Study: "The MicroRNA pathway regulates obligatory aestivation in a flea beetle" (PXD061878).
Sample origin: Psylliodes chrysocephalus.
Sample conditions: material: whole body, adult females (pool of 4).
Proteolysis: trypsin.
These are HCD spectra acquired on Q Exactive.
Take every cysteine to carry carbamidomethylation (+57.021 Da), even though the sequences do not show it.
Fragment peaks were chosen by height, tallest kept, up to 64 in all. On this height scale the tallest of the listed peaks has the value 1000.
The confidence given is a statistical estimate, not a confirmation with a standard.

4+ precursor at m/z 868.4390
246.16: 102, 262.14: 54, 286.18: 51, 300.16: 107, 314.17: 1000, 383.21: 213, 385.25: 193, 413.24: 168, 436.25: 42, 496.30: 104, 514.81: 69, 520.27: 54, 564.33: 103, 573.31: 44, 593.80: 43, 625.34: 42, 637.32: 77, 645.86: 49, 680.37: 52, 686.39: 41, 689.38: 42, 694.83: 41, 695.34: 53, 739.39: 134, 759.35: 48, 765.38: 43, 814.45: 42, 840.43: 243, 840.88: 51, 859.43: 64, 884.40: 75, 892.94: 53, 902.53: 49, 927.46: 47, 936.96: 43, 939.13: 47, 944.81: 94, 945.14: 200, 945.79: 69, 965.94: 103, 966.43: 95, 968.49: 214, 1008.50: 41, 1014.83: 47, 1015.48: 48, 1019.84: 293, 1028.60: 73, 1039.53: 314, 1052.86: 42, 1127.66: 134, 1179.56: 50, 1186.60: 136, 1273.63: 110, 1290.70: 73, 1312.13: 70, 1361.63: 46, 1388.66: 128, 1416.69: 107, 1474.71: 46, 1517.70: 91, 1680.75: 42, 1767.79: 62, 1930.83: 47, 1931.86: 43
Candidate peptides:
* IAEVPQPIHLQTLVYSYEDSFAQTNEIHAR via the M+1 peak, 0.80
* IAEVPQPIHLQ(+0.98)TLVYSYEDSFAQTNEIHAR, 0.05
From protein: Vitellogenin (PSYICH_LOCUS4678, A0A9P0GB72)
Position in protein: 310-339
Organism: Psylliodes chrysocephalus
Measured neutral mass: 3469.727 Da (M+1 peak)
Ion assignments, assuming the first: 246.16 = y2, 286.18 = a3, 300.16 = internal-AEV, 314.17 = b3, 383.21 = y3, 385.25 = a4, 413.24 = b4, 496.30 = y4, 520.27 = y9 2+, 573.31 = internal-PQPIH, 593.80 = y10 2+, 625.34 = y5, 637.32 = y11 2+, 686.39 = internal-PQPIHL, 694.83 = y12 2+, 739.39 = y6, 759.35 = y13 2+, 840.43 = y7, 840.88 = y14 2+, 884.40 = y15 2+, 944.81 = y24 3+, 945.14 = y24 3+ iso1, 965.94 = y16 2+, 968.49 = y8, 1015.48 = y17 2+, 1019.84 = y26 3+, 1039.53 = y9, 1052.86 = y27 3+, 1186.60 = y10, 1273.63 = y11, 1388.66 = y12, 1416.69 = y24 2+, 1517.70 = y13, 1680.75 = y14, 1767.79 = y15